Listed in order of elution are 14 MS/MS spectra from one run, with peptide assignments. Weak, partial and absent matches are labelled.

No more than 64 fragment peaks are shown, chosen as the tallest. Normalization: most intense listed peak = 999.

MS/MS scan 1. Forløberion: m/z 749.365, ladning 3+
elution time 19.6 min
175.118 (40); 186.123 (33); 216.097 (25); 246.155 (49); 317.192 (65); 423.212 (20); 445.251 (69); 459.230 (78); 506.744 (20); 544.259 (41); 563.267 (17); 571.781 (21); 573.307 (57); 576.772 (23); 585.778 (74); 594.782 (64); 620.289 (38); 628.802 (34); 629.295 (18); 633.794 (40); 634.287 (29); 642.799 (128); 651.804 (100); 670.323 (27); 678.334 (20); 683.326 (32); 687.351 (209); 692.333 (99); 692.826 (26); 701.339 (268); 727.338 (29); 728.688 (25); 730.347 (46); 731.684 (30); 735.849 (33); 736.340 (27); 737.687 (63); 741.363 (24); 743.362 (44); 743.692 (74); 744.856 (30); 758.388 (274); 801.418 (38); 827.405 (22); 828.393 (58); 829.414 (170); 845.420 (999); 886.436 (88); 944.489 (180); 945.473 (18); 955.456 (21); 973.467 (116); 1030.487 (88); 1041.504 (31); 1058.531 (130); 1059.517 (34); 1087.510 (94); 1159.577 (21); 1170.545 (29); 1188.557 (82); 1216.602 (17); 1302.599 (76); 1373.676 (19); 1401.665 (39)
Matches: {"GASSRPSSVGSGGTNVSANQQAAR": "99%"}
Theoretical neutral mass: 2245.0795 Da
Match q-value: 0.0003
Fragment ions:
175.118,y1+
246.155,y2+
317.192,y3+
445.251,y4+
573.307,y5+
687.351,y6+
758.388,y7+
845.420,y8+
423.212,y8++
944.489,y9+
1058.531,y10+
1159.577,y11+
1216.602,y12+
1059.517,y22++
216.097,b3+
459.230,b5+
730.347,b8+
829.414,b9+
886.436,b10+
973.467,b11+
1030.487,b12+
1087.510,b13+
544.259,b13++
1188.557,b14+
594.782,b14++
1302.599,b15+
651.804,b15++
1401.665,b16+
701.339,b16++
744.856,b17++
670.323,y6-NH3+
741.363,y7-NH3+
827.405,y8-H2O+
828.393,y8-NH3+
1041.504,y10-NH3+
571.781,y11-NH3++
628.802,y13-NH3++
955.456,b11-H2O+
506.744,b12-H2O++
1170.545,b14-H2O+
585.778,b14-H2O++
642.799,b15-H2O++
692.333,b16-H2O++
692.826,b16-NH3++
735.849,b17-H2O++
736.340,b17-NH3++
801.418,a9+
945.473,a11+
1373.676,a16+
743.362,prec-H2O+++
743.692,prec-NH3+++

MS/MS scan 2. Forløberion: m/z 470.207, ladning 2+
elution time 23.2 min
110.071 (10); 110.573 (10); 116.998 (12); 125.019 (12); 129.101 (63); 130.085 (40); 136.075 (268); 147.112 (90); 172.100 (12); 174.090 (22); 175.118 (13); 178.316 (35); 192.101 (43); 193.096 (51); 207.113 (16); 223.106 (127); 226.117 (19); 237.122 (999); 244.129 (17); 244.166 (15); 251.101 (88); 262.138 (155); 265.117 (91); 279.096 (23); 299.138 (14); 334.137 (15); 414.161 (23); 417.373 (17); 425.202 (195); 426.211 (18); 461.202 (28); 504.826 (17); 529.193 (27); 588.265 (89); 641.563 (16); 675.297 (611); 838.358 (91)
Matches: {"TYSYYDK": "99%"}
Theoretical neutral mass: 938.4022 Da
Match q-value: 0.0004
Fragment ions:
147.112,y1+
262.138,y2+
425.202,y3+
588.265,y4+
675.297,y5+
838.358,y6+
265.117,b2+
129.101,y1-H2O+
130.085,y1-NH3+
244.129,y2-H2O+
334.137,b3-H2O+
237.122,a2+
461.202,prec-H2O++
223.106,internal YS-CO
251.101,internal YS
279.096,internal YD
414.161,internal YSY
529.193,internal SYYD
136.075,imm. Y

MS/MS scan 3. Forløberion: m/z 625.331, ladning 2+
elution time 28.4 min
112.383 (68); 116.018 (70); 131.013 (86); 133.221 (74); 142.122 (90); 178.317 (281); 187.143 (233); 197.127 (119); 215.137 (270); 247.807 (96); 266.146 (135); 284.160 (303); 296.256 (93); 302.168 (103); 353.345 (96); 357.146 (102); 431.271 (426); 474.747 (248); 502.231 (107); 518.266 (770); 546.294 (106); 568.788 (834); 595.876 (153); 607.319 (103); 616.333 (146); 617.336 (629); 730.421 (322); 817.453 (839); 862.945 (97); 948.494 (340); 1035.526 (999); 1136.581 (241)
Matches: {"ITSMSIADQRK": "99%"}
Theoretical neutral mass: 1248.6496 Da
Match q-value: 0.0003
Fragment ions:
431.271,y3+
546.294,y4+
617.336,y5+
730.421,y6+
817.453,y7+
948.494,y8+
474.747,y8++
1035.526,y9+
518.266,y9++
1136.581,y10+
568.788,y10++
215.137,b2+
302.168,b3+
197.127,b2-H2O+
284.160,b3-H2O+
502.231,b5-H2O+
187.143,a2+
616.333,prec-H2O++

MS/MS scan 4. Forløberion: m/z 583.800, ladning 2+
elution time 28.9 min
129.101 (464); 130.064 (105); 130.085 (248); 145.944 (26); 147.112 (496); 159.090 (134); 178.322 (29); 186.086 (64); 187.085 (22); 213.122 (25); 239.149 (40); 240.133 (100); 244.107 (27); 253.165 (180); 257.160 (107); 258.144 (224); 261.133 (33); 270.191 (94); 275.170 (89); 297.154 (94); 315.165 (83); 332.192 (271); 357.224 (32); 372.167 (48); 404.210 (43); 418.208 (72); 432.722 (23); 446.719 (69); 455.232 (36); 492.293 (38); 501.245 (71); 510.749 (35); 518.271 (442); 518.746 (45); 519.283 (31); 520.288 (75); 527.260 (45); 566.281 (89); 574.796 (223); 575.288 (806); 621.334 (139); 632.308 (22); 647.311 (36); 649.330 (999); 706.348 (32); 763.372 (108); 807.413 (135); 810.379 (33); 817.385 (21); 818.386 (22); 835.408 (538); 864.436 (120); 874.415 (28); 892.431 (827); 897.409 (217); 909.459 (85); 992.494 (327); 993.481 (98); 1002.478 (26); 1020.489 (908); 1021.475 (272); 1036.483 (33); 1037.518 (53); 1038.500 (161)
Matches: {"LRSYEWGQK": "99%"}
Theoretical neutral mass: 1165.5880 Da
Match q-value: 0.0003
Fragment ions:
147.112,y1+
275.170,y2+
332.192,y3+
518.271,y4+
647.311,y5+
810.379,y6+
897.409,y7+
527.260,y8++
270.191,b2+
357.224,b3+
520.288,b4+
649.330,b5+
835.408,b6+
418.208,b6++
892.431,b7+
446.719,b7++
1020.489,b8+
510.749,b8++
129.101,y1-H2O+
130.085,y1-NH3+
257.160,y2-H2O+
258.144,y2-NH3+
315.165,y3-NH3+
501.245,y4-NH3+
1036.483,y8-NH3+
518.746,y8-NH3++
253.165,b2-NH3+
632.308,b5-NH3+
818.386,b6-NH3+
874.415,b7-H2O+
1002.478,b8-H2O+
492.293,a4+
621.334,a5+
807.413,a6+
864.436,a7+
992.494,a8+
574.796,prec-H2O++
575.288,prec-NH3++
186.086,internal GQ
244.107,internal WG
372.167,internal WGQ
159.090,imm. W

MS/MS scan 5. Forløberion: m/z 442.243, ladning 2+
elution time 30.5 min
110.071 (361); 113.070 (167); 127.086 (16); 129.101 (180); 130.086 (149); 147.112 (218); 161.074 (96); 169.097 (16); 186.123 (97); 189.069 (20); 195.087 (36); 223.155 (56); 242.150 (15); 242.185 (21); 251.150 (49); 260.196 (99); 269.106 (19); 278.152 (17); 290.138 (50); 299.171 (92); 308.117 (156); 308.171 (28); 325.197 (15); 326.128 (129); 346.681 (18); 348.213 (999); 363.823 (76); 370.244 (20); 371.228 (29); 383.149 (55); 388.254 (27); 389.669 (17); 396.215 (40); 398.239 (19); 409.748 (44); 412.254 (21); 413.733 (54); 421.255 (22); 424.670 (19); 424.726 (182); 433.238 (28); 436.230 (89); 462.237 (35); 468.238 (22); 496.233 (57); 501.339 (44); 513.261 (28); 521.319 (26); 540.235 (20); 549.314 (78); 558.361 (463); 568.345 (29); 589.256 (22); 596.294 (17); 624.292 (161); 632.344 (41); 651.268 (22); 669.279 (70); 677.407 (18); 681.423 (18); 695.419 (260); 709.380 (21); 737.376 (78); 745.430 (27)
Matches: {"GMHGLQLK": "99%"}
Theoretical neutral mass: 882.4746 Da
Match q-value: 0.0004
Fragment ions:
147.112,y1+
260.196,y2+
388.254,y3+
501.339,y4+
558.361,y5+
695.419,y6+
348.213,y6++
413.733,y7++
189.069,b2+
326.128,b3+
383.149,b4+
496.233,b5+
624.292,b6+
737.376,b7+
129.101,y1-H2O+
130.086,y1-NH3+
242.185,y2-H2O+
370.244,y3-H2O+
371.228,y3-NH3+
308.117,b3-H2O+
161.074,a2+
468.238,a5+
596.294,a6+
709.380,a7+
433.238,prec-H2O++
195.087,internal HG
242.150,internal LQ
269.106,internal MH
299.171,internal GLQ
308.171,internal HGL
412.254,internal GLQL
436.230,internal HGLQ
110.071,imm. H

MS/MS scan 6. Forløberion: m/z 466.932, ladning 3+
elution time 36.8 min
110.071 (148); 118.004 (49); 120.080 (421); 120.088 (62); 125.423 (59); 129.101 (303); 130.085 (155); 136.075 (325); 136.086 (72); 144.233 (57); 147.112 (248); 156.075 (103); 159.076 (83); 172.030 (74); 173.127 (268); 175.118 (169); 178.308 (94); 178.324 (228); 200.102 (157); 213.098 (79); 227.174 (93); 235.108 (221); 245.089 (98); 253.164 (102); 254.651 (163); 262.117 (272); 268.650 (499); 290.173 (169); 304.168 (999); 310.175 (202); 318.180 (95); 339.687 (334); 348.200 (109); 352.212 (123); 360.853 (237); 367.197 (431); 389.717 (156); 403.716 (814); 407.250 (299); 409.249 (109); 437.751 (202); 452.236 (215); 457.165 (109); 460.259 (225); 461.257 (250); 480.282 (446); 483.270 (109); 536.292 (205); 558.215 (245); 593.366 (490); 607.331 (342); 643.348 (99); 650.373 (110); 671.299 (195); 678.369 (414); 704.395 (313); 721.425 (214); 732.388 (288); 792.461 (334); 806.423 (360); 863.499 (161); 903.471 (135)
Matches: {"LRHEAAQLLGYK": "99%"}
Theoretical neutral mass: 1397.7779 Da
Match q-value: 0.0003
Fragment ions:
147.112,y1+
310.175,y2+
367.197,y3+
480.282,y4+
593.366,y5+
721.425,y6+
792.461,y7+
863.499,y8+
643.348,y11++
407.250,b3+
536.292,b4+
268.650,b4++
607.331,b5+
304.168,b5++
678.369,b6+
339.687,b6++
806.423,b7+
403.716,b7++
460.259,b8++
129.101,y1-H2O+
130.085,y1-NH3+
704.395,y6-NH3+
253.164,b2-NH3+
650.373,a6+
461.257,prec-NH3+++
200.102,internal AQ
227.174,internal LL
110.071,imm. H
136.075,imm. Y

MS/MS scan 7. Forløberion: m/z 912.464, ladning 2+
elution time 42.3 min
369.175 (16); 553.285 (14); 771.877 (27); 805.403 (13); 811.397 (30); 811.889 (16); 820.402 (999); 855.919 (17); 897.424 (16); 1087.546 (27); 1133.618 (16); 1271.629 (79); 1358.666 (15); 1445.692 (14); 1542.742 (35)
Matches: {"LAPPSSPSPANGLSTSQGR": "90%"}
Theoretical neutral mass: 1822.9173 Da
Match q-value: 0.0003
Fragment ions:
1087.546,y11+
1271.629,y13+
1358.666,y14+
1445.692,y15+
1542.742,y16+
771.877,y16++
820.402,y17++
855.919,y18++
811.397,y17-H2O++
811.889,y17-NH3++
369.175,internal PPSS

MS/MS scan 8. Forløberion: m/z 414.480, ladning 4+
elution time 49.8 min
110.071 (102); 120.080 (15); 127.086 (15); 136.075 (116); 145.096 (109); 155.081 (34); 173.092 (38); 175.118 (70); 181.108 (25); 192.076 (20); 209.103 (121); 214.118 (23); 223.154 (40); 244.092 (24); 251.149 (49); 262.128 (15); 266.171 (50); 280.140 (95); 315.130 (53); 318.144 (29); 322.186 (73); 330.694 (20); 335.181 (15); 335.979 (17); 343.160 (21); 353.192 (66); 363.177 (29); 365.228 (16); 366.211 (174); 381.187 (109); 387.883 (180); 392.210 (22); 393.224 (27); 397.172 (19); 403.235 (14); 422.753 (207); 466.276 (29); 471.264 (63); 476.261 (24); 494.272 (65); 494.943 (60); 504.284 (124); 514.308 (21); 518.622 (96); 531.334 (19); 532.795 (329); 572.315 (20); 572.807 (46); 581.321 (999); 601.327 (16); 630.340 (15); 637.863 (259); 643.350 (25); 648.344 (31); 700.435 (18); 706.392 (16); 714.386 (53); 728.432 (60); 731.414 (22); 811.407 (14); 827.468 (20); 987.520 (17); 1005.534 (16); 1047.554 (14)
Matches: {"TAAHLPGYLAESLRR": "99%"}
Theoretical neutral mass: 1653.8951 Da
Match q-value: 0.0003
Fragment ions:
175.118,y1+
531.334,y4+
266.171,y4++
330.694,y5++
731.414,y6+
366.211,y6++
422.753,y7++
504.284,y8++
532.795,y9++
581.321,y10++
387.883,y10+++
637.863,y11++
706.392,y12++
471.264,y12+++
494.943,y13+++
518.622,y14+++
173.092,b2+
381.187,b4+
494.272,b5+
648.344,b7+
811.407,b8+
514.308,y4-NH3+
643.350,y5-NH3+
714.386,y6-NH3+
827.468,y7-NH3+
1047.554,y9-NH3+
572.315,y10-H2O++
572.807,y10-NH3++
155.081,b2-H2O+
363.177,b4-H2O+
476.261,b5-H2O+
630.340,b7-H2O+
145.096,a2+
353.192,a4+
466.276,a5+
181.108,internal AH-CO
209.103,internal AH
223.154,internal HL-CO
251.149,internal HL
280.140,internal AAH
318.144,internal PGY
322.186,internal AHL
393.224,internal AAHL
110.071,imm. H
136.075,imm. Y

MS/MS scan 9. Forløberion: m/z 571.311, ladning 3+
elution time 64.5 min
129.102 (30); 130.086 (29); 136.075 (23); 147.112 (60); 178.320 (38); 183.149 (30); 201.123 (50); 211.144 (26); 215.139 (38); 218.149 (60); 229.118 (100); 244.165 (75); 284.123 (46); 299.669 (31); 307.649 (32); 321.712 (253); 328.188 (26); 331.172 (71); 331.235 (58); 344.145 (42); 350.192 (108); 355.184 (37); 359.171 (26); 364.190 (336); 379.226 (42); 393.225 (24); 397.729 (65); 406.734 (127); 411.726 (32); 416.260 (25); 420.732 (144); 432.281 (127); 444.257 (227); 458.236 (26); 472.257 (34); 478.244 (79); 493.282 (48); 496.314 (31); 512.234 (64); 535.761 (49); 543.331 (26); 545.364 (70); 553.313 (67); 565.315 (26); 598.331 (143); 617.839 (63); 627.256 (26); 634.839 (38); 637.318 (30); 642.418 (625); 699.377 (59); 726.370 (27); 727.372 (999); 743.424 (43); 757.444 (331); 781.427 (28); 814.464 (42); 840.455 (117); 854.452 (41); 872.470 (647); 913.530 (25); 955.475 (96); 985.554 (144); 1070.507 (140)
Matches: {"SSRLPGELDDPLTLAK": "99%"}
Theoretical neutral mass: 1710.9152 Da
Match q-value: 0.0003
Fragment ions:
147.112,y1+
218.149,y2+
331.235,y3+
432.281,y4+
545.364,y5+
642.418,y6+
321.712,y6++
757.444,y7+
379.226,y7++
872.470,y8+
985.554,y9+
493.282,y9++
634.839,y12++
331.172,b3+
444.257,b4+
598.331,b6+
299.669,b6++
727.372,b7+
364.190,b7++
840.455,b8+
420.732,b8++
955.475,b9+
478.244,b9++
1070.507,b10+
535.761,b10++
129.102,y1-H2O+
130.086,y1-NH3+
201.123,y2-NH3+
355.184,b7-H2O++
411.726,b8-H2O++
416.260,a4+
699.377,a7+
183.149,internal LP-CO
211.144,internal LP
215.139,internal LT
229.118,internal LD
284.123,internal PGE
344.145,internal LDD
496.314,internal PLTLA
512.234,internal PGELD

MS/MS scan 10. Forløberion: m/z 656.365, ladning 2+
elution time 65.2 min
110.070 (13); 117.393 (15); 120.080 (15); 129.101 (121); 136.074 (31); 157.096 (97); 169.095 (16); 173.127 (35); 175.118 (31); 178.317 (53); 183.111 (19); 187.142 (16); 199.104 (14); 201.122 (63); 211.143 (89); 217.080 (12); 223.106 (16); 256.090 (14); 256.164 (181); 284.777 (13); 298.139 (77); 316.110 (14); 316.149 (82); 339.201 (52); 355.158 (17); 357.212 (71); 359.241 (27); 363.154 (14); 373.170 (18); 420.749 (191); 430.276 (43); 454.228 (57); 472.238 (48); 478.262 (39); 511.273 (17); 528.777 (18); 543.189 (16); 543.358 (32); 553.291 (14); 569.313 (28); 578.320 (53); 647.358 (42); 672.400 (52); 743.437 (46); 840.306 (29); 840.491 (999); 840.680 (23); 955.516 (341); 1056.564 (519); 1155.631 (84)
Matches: {"GVVTDPAELAALR": "99%"}
Theoretical neutral mass: 1310.7194 Da
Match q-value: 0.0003
Fragment ions:
175.118,y1+
359.241,y3+
430.276,y4+
543.358,y5+
672.400,y6+
743.437,y7+
840.491,y8+
420.749,y8++
955.516,y9+
478.262,y9++
1056.564,y10+
1155.631,y11+
578.320,y11++
157.096,b2+
256.164,b3+
357.212,b4+
472.238,b5+
569.313,y11-H2O++
339.201,b4-H2O+
454.228,b5-H2O+
129.101,a2+
647.358,prec-H2O++
169.095,internal PA
173.127,internal VT-CO
183.111,internal VT-H2O
201.122,internal VT
217.080,internal TD
298.139,internal PAE
316.149,internal VTD

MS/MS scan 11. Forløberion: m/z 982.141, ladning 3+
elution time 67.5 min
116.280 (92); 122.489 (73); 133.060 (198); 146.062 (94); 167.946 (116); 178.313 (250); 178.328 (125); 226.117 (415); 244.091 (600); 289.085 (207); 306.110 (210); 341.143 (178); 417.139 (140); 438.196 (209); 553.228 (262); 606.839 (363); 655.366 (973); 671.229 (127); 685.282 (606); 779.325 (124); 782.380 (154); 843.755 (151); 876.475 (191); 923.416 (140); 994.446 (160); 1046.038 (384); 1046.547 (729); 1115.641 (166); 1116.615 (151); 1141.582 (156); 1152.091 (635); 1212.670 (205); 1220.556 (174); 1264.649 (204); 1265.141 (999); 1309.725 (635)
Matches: {"(ac)-MDQPQPDPQDPTTAAPPPAAIRPFDTK": "90%"}
Theoretical neutral mass: 2943.4073 Da
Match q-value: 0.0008
Fragment ions:
1115.641,y10+
1212.670,y11+
606.839,y11++
1309.725,y12+
655.366,y12++
1046.038,y20++
1152.091,y22++
1264.649,y24++
289.085,b2+
417.139,b3+
146.062,a1+
341.143,internal DQP
438.196,internal PQPD
553.228,internal PDPQD
1046.547,y20++ M+1

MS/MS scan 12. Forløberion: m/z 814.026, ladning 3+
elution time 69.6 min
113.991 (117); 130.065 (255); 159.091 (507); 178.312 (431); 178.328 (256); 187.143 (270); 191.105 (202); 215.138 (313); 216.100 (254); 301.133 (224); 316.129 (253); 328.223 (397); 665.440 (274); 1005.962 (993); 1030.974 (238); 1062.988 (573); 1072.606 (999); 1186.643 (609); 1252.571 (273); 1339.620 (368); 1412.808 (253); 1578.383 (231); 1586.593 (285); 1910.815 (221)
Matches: {"WENPLM(ox)GWASSGDYM(ox)QGTHLK": "60%"}
Fragment ions:
1252.571,y11+
1339.620,y12+
1005.962,y18++
1062.988,y19++
316.129,b2+
159.091,imm. W

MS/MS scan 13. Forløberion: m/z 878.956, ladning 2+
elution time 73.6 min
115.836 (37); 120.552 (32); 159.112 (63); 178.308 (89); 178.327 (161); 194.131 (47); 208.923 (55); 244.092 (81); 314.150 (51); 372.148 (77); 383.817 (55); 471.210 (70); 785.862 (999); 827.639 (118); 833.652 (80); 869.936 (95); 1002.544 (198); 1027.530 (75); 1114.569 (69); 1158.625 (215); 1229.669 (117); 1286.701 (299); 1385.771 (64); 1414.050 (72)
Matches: {"DQAGVGAGVGADSLLALDK": "90%"}
Theoretical neutral mass: 1755.9003 Da
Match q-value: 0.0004
Fragment ions:
1002.544,y10+
1158.625,y12+
1229.669,y13+
1286.701,y14+
1385.771,y15+
244.092,b2+
372.148,b4+
869.936,prec-H2O++

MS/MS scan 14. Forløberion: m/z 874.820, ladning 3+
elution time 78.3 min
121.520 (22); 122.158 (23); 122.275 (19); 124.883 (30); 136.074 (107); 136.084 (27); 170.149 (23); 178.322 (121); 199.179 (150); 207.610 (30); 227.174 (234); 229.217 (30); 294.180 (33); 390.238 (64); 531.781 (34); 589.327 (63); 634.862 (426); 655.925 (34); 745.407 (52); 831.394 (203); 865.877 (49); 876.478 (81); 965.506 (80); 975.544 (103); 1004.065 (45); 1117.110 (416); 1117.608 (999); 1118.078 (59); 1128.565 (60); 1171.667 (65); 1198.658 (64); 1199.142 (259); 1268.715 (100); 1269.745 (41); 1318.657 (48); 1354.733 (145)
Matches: {"ILYPEGSRPLVEPPVVSTVIATER": "90%"}
Theoretical neutral mass: 2621.4429 Da
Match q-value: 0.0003
Fragment ions:
589.327,y5+
876.478,y8+
975.544,y9+
1171.667,y11+
1268.715,y12+
634.862,y12++
1004.065,y19++
1117.110,y21++
227.174,b2+
390.238,b3+
1354.733,b12+
199.179,a2+
294.180,internal PPV
136.074,imm. Y
1117.608,y21++ M+1

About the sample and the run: Species in the dataset: Yarrowia lipolytica and Rhodotorula toruloides. The study tests whether lipid accumulation in nitrogen- or phosphorus-limited oleaginous yeasts comes from higher lipid biosynthetic flux or from less dilution by growth, using 13C-glucose tracing and quantitative proteomics in Rhodotorula toruloides and Yarrowia lipolytica. These runs are label-free, absolute-quantification proteomics of R. toruloides lysate spiked with the UPS2 standard and fractionated by reverse-phase HPLC. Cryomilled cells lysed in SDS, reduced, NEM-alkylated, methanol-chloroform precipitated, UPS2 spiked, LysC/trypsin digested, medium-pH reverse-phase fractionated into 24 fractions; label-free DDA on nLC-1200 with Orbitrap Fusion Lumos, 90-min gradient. Peptides were generated by digestion with trypsin. Method used for fragmentation: HCD.